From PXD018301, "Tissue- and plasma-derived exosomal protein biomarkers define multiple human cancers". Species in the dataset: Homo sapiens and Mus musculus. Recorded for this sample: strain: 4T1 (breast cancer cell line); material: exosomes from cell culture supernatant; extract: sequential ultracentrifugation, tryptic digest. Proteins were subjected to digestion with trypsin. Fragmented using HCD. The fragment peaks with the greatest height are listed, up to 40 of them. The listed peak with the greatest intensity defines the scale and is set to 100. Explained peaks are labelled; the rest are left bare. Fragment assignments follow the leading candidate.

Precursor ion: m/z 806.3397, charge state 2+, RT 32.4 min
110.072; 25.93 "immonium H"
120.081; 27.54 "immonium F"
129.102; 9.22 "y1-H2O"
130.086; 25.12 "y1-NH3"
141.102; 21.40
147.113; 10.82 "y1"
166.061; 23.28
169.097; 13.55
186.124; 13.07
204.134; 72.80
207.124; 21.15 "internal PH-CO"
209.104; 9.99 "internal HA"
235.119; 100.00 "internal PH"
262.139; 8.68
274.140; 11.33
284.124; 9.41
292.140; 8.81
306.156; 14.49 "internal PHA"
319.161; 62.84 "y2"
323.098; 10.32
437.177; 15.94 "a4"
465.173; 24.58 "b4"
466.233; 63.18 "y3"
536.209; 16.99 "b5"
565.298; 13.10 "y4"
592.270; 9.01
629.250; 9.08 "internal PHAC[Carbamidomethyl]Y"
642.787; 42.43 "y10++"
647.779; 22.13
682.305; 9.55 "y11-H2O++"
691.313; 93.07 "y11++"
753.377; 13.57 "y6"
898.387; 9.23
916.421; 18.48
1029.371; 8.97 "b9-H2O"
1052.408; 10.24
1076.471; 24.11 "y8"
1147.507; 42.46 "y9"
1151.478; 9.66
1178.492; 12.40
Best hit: DDPHAC[Carbamidomethyl]YSTVFD[Carbamidomethyl]K (likely, 65%) or DDPHAC[Carbamidomethyl]YSTVFDK[Carbamidomethyl] (long shot, 5%)